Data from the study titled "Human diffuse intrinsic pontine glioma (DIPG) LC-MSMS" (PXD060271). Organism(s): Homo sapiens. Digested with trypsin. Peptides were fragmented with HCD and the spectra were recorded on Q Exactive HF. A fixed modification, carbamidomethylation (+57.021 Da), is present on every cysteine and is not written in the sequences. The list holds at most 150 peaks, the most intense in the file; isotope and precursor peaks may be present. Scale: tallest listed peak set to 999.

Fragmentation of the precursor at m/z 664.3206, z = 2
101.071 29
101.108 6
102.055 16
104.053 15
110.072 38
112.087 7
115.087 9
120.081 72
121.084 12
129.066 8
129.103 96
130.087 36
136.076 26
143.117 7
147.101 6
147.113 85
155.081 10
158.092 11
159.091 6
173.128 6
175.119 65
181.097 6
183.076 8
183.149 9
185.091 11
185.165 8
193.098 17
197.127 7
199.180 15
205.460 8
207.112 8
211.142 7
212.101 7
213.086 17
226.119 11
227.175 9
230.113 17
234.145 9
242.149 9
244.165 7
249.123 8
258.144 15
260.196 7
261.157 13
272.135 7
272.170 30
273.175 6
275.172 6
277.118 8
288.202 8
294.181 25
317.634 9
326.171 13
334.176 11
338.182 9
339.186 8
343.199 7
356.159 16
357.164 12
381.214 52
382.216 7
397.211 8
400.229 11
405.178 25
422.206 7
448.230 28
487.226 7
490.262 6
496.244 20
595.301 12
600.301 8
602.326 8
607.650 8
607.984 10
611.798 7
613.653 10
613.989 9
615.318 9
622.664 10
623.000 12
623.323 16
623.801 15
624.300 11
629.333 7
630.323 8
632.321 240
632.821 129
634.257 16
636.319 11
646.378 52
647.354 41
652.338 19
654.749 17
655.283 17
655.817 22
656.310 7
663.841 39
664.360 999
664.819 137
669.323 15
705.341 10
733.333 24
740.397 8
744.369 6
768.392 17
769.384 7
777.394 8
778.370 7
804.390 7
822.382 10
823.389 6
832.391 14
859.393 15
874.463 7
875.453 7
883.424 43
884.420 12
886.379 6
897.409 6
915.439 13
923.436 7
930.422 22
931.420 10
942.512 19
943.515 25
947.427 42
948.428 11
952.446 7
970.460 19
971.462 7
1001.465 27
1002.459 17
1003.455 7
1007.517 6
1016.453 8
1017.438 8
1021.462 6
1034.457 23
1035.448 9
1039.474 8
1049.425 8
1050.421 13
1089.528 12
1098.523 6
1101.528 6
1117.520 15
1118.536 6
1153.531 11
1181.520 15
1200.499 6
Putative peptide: RDSQM(+15.99)VVDSFK (very high, 99%)
Mods: oxidation on M5; Cleavages seen: 8 of 10; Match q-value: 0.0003; Protein: Formin-binding protein 1-like (FNBP1L, Q5T0N5)
What each peak is:
ion	m/z
Imm-Q	101.071
Imm-K	101.108
Imm-M	104.053
Imm-R-NH3	112.087
Imm-F	120.081
Imm-F M+1	121.084
y1-H2O+	129.103
y1-NH3+	130.087
y1+	147.113
b2+	272.135
y2+	294.181
b5++	317.634
y3+	381.214
y3+ M+1	382.216
b4+	487.226
y4+	496.244
y5+	595.301
p-CH4SO++	632.321
p-CH4SO++ M+1	632.821
b5+	634.257
p-NH3++	655.817
b6+	733.333
b7+	832.391
b8-CH4SO+	883.424
b8-CH4SO+ M+1	884.420
b8+	947.427
b8+ M+1	948.428
y8-NH3+	952.446
b9-CH4SO+	970.460
b9-CH4SO+ M+1	971.462
b9-H2O+	1016.453
b9-NH3+	1017.438
b9+	1034.457
y9-NH3+	1039.474
y10-H2O+	1153.531
b10+	1181.520